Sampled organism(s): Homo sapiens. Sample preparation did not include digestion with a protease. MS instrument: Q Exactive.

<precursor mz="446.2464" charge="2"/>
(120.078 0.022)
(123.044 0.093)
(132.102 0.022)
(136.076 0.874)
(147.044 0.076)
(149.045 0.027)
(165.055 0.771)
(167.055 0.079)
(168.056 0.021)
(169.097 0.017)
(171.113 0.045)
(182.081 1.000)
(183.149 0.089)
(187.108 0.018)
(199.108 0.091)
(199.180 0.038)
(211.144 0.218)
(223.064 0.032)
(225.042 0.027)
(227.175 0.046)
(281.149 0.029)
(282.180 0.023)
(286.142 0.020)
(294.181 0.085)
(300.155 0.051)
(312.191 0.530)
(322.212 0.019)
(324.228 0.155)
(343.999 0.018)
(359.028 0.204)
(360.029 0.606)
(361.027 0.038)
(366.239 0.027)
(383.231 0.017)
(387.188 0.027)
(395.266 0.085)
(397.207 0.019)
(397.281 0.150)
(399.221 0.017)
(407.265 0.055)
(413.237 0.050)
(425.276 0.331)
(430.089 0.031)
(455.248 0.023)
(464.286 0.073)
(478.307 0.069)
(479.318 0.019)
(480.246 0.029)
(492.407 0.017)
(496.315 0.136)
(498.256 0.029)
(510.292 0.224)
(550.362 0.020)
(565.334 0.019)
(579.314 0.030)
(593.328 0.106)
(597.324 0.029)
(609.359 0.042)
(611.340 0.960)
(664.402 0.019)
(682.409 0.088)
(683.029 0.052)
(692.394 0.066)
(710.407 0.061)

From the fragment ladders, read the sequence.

Taking the precursor at m/z 446.2464 with its charge of 2+, we get a neutral mass of 890.478 Da.

We read the b series from the N-terminus, starting from a proton (1.007):
b2 199.108: +198.101 = a gap that fits P + T (order open)
b3 312.191: +113.083 = L/I
b4 425.276: +113.085 = L/I
b5 496.315: +71.039 = A
b6 611.340: +115.025 = D
b7 710.407: +99.067 = V
Last b ion to MH+ minus water: 163.07 = Y

Result: <gap 198.101>LLADVY, incomplete where a mass is shown. I and L are not distinguished.

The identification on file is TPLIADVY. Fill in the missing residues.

The gap of 198.101 is TP, calculated 198.100.
Total: 890.475 Da calculated, 890.478 Da from the precursor.

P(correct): 0.99
Peak annotations: 182.08 is y1 | 281.15 is y2 | 199.11 is b2 | 312.19 is b3 | 425.28 is b4 | 496.32 is b5 | 611.34 is b6 | 710.41 is b7 | 294.18 is b3-H2O | 407.27 is b4-H2O | 478.31 is b5-H2O | 593.33 is b6-H2O | 692.39 is b7-H2O | 171.11 is a2 | 397.28 is a4 | 682.41 is a7 | 183.15 is internal PL-CO | 199.18 is internal LI-CO | 211.14 is internal PL | 227.18 is internal LI | 286.14 is internal ADV | 300.16 is internal IAD | 324.23 is internal PLI | 395.27 is internal PLIA | 399.22 is internal IADV | 413.24 is internal LIAD | 510.29 is internal PLIAD | 609.36 is internal PLIADV | 136.08 is Imm-Y